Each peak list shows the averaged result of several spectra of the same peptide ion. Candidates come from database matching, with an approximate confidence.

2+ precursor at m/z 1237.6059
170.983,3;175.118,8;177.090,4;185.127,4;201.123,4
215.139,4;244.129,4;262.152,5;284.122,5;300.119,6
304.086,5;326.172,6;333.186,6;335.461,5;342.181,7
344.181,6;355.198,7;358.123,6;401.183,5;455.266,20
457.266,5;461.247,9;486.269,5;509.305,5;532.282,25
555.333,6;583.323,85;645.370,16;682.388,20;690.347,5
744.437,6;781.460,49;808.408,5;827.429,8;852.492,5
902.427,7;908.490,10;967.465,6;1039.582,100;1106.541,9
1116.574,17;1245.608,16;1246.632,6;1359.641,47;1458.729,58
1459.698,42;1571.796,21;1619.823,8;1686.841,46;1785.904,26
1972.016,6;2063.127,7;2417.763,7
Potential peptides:
* LASTEWVDIVN(+0.98)EENEVIAQASR, probability 99%
Modified residues: deamidation on N11; Elemental formula: C106H168N28O40; Monoisotopic mass: 2473.1973 Da; Bonds covered: 12 of 21; From protein: Uncharacterized Nudix hydrolase YfcD (yfcD, P65556); Location: 6-27; Protein's organism: Escherichia coli; Residues the ladder does not order: L1-A2, S3-D8, V10-N11, E13-E15
Assigned peaks:
170.983,3 [none];175.118,8 [y1];177.090,4 [none];185.127,4 [b2];201.123,4 [none]
215.139,4 [none];244.129,4 [none];262.152,5 [y2];284.122,5 [none];300.119,6 [none]
304.086,5 [none];326.172,6 [none];333.186,6 [y3];335.461,5 [none];342.181,7 [none]
344.181,6 [none];355.198,7 [b4-H2O];358.123,6 [none];401.183,5 [internal WVD];455.266,20 [none]
457.266,5 [none];461.247,9 [y4];486.269,5 [none];509.305,5 [none];532.282,25 [y5]
555.333,6 [none];583.323,85 [none];645.370,16 [y6];682.388,20 [none];690.347,5 [none]
744.437,6 [y7];781.460,49 [none];808.408,5 [none];827.429,8 [none];852.492,5 [none]
902.427,7 [b8];908.490,10 [none];967.465,6 [none];1039.582,100 [none];1106.541,9 [none]
1116.574,17 [y10];1245.608,16 [y11];1246.632,6 [y11 iso1];1359.641,47 [none];1458.729,58 [none]
1459.698,42 [y13];1571.796,21 [none];1619.823,8 [none];1686.841,46 [none];1785.904,26 [none]
1972.016,6 [none];2063.127,7 [none];2417.763,7 [none]

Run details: Sampled organism(s): Escherichia coli. Fragmentation method: HCD.